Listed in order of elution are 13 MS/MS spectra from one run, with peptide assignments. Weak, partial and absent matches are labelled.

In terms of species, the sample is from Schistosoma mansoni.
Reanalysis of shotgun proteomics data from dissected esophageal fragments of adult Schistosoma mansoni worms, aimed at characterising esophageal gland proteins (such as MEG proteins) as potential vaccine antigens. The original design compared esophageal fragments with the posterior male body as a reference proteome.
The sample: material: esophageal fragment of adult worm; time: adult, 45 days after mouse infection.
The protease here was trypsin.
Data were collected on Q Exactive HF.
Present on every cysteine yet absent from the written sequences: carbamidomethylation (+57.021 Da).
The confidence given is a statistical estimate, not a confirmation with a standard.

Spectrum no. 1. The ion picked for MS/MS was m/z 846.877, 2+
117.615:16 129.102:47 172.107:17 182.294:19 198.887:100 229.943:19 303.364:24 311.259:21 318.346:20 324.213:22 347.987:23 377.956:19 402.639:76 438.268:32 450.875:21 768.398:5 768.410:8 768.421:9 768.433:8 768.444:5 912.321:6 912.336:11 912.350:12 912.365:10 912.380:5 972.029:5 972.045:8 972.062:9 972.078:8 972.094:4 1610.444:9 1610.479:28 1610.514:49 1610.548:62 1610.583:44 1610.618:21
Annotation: y3+ +KYK (438.268); b8+ (912.350); y1-H2O+ (129.102)
Proposed sequence: TNEHSNNDVEDKYK (confidence 60%) / anything else (confidence 40%)

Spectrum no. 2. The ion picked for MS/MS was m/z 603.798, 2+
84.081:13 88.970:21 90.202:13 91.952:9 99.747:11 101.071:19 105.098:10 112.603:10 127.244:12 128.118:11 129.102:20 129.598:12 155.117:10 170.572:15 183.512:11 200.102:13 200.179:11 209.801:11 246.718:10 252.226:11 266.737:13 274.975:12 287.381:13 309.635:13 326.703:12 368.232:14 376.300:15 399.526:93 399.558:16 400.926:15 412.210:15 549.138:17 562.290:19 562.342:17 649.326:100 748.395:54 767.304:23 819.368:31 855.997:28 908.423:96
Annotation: y6+ (562.290); y7+ +S (649.326); y8+ +V (748.395); y9+ +C (908.423); Imm-Q (101.071)
Proposed sequence: VAQCVSGATASR (confidence 90%)
Modified residues: only the fixed ones
Bonds covered: 4 of 11
From protein: Pre-mRNA processing protein prp39-related (A0A3Q0KT32)
Species: Schistosoma mansoni
Order not fixed by the main ion series: V1-Q3, G7-R12

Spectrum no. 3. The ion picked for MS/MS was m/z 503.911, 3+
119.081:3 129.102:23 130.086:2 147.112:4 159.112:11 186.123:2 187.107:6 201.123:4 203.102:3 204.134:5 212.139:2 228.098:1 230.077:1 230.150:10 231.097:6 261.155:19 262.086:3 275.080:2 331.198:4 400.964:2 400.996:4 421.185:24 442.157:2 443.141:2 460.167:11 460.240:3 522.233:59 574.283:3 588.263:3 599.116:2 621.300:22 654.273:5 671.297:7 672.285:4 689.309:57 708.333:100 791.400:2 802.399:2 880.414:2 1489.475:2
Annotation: y1+ +K (147.112); y2+ +G (204.134); y3+ +G (261.155); y4+ +C (421.185); y5+ +T (522.233); y6+ +V (621.300); y7+ +S (708.333); b2+ +TK (230.150); b3+ +T (331.198); b4+ +E (460.240); b5+ +N (574.283); b6+ +D (689.309); b7+ +I (802.399); y1-H2O+ (129.102); y1-NH3+ (130.086); y2-H2O+ (186.123); y2-NH3+ (187.107); b2-H2O+ (212.139); b6-H2O+ (671.297); b6-NH3+ (672.285); internal IS (201.123); internal TE-CO (203.102); internal ND (230.077); internal TE (231.097); internal TC (262.086); internal CGG (275.080); internal TEND (460.167)
Proposed sequence: TKTENDISVTCGGK (confidence 99%)
Modified residues: only the fixed ones
Bonds covered: 12 of 13
From protein: Voltage-dependent anion-selective channel,putative (G4M1U8)
Species: Schistosoma mansoni
Order not fixed by the main ion series: T1-K2

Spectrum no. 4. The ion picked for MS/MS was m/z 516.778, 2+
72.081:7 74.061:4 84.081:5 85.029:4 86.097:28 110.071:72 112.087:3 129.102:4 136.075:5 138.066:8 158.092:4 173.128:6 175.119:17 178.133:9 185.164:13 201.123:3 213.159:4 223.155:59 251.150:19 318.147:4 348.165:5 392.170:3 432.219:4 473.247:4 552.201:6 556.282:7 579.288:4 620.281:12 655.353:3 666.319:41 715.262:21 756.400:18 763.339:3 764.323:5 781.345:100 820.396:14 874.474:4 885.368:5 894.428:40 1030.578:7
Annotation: y1+ +R (175.119); y4+ +SNP (473.247); y5+ +M(ox) (620.281); y7+ +TV (820.396); b2+ +LV (213.159); y1-NH3+ (158.092); y5-CH4SO+ (556.282); y6-CH4SO+ (655.353); y7-CH4SO+ (756.400); a2+ (185.164); Imm-V (72.081); Imm-T (74.061); Imm-L/I (86.097); Imm-R-NH3 (112.087)
Proposed sequence: LVTVM(ox)SNPR (confidence 99%)
Modified residues: oxidation on M5
Bonds covered: 4 of 8
From protein: Small ribosomal subunit protein uS13 (G4VH28)
Species: Schistosoma mansoni
Order not fixed by the main ion series: L1-V2, T3-V4, S6-P8
Probably co-isolated: HIDSFGAER (2+, m/z 516.25): b2+ (251.150); y4+ (432.219); y5+ (579.288); y6+ (666.319); y7+ (781.345); y8+ (894.428)

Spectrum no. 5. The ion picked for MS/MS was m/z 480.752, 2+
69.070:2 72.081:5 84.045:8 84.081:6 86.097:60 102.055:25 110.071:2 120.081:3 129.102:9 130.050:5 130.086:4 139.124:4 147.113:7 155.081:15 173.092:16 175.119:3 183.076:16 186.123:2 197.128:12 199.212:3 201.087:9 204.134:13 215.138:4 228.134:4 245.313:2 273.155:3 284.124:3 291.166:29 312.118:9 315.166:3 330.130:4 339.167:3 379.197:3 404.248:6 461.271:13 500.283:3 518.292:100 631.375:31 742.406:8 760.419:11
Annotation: y1+ +K (147.113); y2+ +G (204.134); y3+ +S (291.166); y4+ +L (404.248); y5+ +G (461.271); y6+ +G (518.292); y7+ +I (631.375); y8+ +E (760.419); b2+ +EA (201.087); b3+ +E (330.130); y1-H2O+ (129.102); y1-NH3+ (130.086); y2-H2O+ (186.123); y3-H2O+ (273.155); y6-H2O+ (500.283); y8-H2O+ (742.406); b2-H2O+ (183.076); b3-H2O+ (312.118); a1+ (102.055); a2+ (173.092); internal IGG (228.134); internal GGLS (315.166); Imm-E-H2O (84.045); Imm-K-NH3 (84.081); Imm-L/I (86.097)
Proposed sequence: EAEIGGLSGK (confidence 99%)
Modified residues: none
Bonds covered: 8 of 9
Order not fixed by the main ion series: E1-A2

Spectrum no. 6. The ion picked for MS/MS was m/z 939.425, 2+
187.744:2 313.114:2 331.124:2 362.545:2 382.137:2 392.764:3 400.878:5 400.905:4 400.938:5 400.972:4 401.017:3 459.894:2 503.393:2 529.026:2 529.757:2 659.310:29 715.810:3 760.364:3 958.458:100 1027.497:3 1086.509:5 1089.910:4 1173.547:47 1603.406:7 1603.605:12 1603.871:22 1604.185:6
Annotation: y6+ (659.310); y7+ +T (760.364); y9+ +PT (958.458); y10+ +Q (1086.509); y11+ +S (1173.547); b3+ +DNT (331.124); b3-H2O+ (313.114)
Proposed sequence: DNTSSSISQPTTPGSENR (confidence 90%)
Modified residues: none
Bonds covered: 6 of 17
From protein: Putative multiple pdz domain protein (A0A3Q0KQL5)
Species: Schistosoma mansoni
Order not fixed by the main ion series: D1-T3, S4-I7, P10-T11, P13-R18

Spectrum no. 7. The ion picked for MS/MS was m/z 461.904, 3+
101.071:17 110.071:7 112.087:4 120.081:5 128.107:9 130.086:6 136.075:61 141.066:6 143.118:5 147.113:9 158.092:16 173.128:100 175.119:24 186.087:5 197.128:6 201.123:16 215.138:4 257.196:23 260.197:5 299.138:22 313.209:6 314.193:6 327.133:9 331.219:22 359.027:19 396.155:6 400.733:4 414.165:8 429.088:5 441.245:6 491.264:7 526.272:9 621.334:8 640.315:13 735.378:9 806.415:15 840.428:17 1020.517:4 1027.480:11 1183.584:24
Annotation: y1+ +R (175.119); y2+ +R (331.219); y8+ (1020.517); y9+ +Y (1183.584); b2+ +TV (201.123); y1-NH3+ (158.092); y2-H2O+ (313.209); y2-NH3+ (314.193); y4-NH3+ (526.272); y5-NH3+ (640.315); y7-NH3+ (840.428); a2+ (173.128); internal YY-CO (299.138); internal YY (327.133); internal YYS-H2O (396.155); internal YYS (414.165); Imm-R-NH3 (112.087); Imm-Y (136.075)
Proposed sequence: TVYYSINPDRR (confidence 90%)
Modified residues: none
Bonds covered: 4 of 10
Order not fixed by the main ion series: T1-V2, Y4-D9

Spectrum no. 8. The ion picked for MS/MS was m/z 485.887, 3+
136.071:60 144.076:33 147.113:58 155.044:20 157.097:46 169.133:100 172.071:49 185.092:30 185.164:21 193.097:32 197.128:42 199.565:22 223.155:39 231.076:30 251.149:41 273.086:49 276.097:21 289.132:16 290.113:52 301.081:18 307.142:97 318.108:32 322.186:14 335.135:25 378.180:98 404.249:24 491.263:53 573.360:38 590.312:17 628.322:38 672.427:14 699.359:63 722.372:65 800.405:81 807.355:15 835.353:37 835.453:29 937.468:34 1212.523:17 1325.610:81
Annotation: y1+ +K (147.113); y4+ +LGS (404.249); y6+ +AD (590.312); b2+ +SP (185.092); a2+ (157.097)
Proposed sequence: SPNDWEHADLGSK (confidence 90%)
Modified residues: none
Bonds covered: 4 of 12
From protein: Small acidic protein (G4VHC2)
Species: Schistosoma mansoni
Order not fixed by the main ion series: S1-P2, N3-H7, A8-D9, L10-S12
Probably co-isolated: NGYSPVLDCHTAHIACK (4+, m/z 486.48): b2+ (172.071); y2+ (307.142); b3+ (335.135); y3+ (378.180); y4+ (491.263); y5+ (628.322); y6+ (699.359); y7+ (800.405); y8+ (937.468); y10+ (1212.523); y11+ (1325.610)

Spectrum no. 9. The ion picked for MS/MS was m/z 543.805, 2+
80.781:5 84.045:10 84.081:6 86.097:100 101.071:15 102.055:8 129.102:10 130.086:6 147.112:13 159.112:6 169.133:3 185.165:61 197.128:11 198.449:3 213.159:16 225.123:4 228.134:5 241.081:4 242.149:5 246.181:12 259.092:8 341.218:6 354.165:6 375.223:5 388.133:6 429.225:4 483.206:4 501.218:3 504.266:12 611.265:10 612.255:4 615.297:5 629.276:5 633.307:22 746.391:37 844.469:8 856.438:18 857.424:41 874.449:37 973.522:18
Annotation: y1+ +K (147.112); y2+ +V (246.181); y3+ +E (375.223); y4+ +E (504.266); y5+ +E (633.307); y6+ +L (746.391); y7+ +Q (874.449); y8+ +V (973.522); b2+ +IV (213.159); b3+ +Q (341.218); y1-H2O+ (129.102); y1-NH3+ (130.086); y5-H2O+ (615.297); y7-H2O+ (856.438); y7-NH3+ (857.424); a2+ (185.165); internal VQ (228.134); internal EE-H2O (241.081); internal QL (242.149); internal EE (259.092); internal EEE (388.133); internal LEEE (501.218); Imm-E-H2O (84.045); Imm-K-NH3 (84.081); Imm-L/I (86.097); Imm-Q (101.071); Imm-E (102.055)
Proposed sequence: IVQLEEEVK (confidence 99%)
Modified residues: none
Bonds covered: 8 of 8
Order not fixed by the main ion series: none

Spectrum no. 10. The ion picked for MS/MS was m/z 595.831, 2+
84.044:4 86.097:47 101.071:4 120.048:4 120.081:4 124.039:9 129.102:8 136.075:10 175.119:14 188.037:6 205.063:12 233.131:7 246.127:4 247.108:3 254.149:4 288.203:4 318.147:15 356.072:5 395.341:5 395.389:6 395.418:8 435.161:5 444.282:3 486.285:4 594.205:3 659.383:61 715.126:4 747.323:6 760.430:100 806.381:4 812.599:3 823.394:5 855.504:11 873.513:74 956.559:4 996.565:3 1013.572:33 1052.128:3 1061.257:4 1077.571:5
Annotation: y1+ +R (175.119); y2+ +I (288.203); y6+ (659.383); y7+ +T (760.430); y8+ +L (873.513); y10+ +GM(ox) (1077.571); b3+ +IGM(ox) (318.147); y8-H2O+ (855.504); y10-CH4SO+ (1013.572); b3-CH4SO+ (254.149); internal GM(ox) (205.063); Imm-L/I (86.097)
Proposed sequence: IGM(ox)LTGNTVIR (confidence 99%)
Modified residues: oxidation on M3
Bonds covered: 6 of 10
From protein: Vesicle-fusing ATPase (G4VMW9)
Species: Schistosoma mansoni
Order not fixed by the main ion series: G2-M3, G6-V9

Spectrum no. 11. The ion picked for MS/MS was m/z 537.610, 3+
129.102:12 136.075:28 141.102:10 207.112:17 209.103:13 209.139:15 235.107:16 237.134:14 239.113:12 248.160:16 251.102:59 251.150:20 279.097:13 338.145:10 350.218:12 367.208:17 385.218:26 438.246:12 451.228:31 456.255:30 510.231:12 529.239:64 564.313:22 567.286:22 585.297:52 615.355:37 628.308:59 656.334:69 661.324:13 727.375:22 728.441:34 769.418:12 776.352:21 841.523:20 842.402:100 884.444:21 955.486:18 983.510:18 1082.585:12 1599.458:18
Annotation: y2+ +TK (248.160); y3+ +H (385.218); y4+ +A (456.255); y5+ +E (585.297); y6+ +A (656.334); y7+ +L (769.418); y8+ +D (884.444); y9+ +V (983.510); y10+ +V (1082.585); b2+ +DY (279.097); b4+ +IH (529.239); b5+ +V (628.308); b6+ +V (727.375); b7+ +D (842.402); b8+ +L (955.486); y1-H2O+ (129.102); y3-H2O+ (367.208); y4-H2O+ (438.246); y5-H2O+ (567.286); a2+ (251.102); internal AH (209.103); internal HV-CO (209.139); internal HV (237.134); internal HT (239.113); internal IH (251.150); internal EAH (338.145); internal IHV (350.218); internal HVVD (451.228); Imm-Y (136.075)
Proposed sequence: DYIHVVDLAEAHTK (confidence 99%)
Modified residues: none
Bonds covered: 10 of 13
From protein: UDP-glucose 4-epimerase (G4VEM1)
Species: Schistosoma mansoni
Order not fixed by the main ion series: D1-Y2, I3-H4, T13-K14

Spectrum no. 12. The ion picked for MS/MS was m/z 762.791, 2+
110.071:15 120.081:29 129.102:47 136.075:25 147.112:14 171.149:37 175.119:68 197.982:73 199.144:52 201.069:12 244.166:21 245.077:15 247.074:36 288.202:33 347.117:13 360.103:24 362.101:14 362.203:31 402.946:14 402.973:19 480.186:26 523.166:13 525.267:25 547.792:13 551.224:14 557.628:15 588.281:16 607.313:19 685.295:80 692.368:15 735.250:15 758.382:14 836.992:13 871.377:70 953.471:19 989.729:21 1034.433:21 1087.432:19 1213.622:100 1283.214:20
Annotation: y1+ +K (147.112); y3+ +SQ (362.203); y4+ +Y (525.267); y5+ +C (685.295); y6+ +W (871.377); y7+ +Y (1034.433); b2+ +MD (247.074); b3+ +D (362.101); y1-H2O+ (129.102); internal DDE (360.103); internal DDEY (523.166); Imm-Y (136.075)
Proposed sequence: MDDEYWCYSQK (confidence 99%)
Modified residues: only the fixed ones
Bonds covered: 8 of 10
Order not fixed by the main ion series: M1-D2, S9-Q10

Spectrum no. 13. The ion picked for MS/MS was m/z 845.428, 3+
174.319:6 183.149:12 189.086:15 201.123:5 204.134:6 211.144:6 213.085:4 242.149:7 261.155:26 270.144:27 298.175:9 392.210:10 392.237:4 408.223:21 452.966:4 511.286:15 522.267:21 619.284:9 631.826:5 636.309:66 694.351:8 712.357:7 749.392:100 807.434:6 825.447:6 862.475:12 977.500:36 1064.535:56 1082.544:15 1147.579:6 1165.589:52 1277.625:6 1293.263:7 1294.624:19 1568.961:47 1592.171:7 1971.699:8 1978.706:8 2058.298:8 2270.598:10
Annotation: y2+ +GK (204.134); y3+ +G (261.155); y4+ +F (408.223); y5+ +N (522.267); y6+ +N (636.309); y7+ +I (749.392); y8+ +I (862.475); y9+ +D (977.500); y10+ +S (1064.535); y11+ +T (1165.589); y12+ +E (1294.624); b2+ +TS (189.086); y6-NH3+ (619.284); y11-H2O+ (1147.579); b3-H2O+ (270.144); internal PL-CO (183.149); internal LS (201.123); internal PL (211.144); internal LQ (242.149); internal PLS (298.175); internal PLSGGV (511.286)
Proposed sequence: TSVPLSGGVGGSLQETSDIINNFGGK (confidence 90%)
Modified residues: none
Bonds covered: 12 of 25
From protein: Dehydrogenase/reductase SDR family member 1 (A0A5K4F1L1)
Species: Schistosoma mansoni
Order not fixed by the main ion series: T1-S2, V3-Q14, G25-K26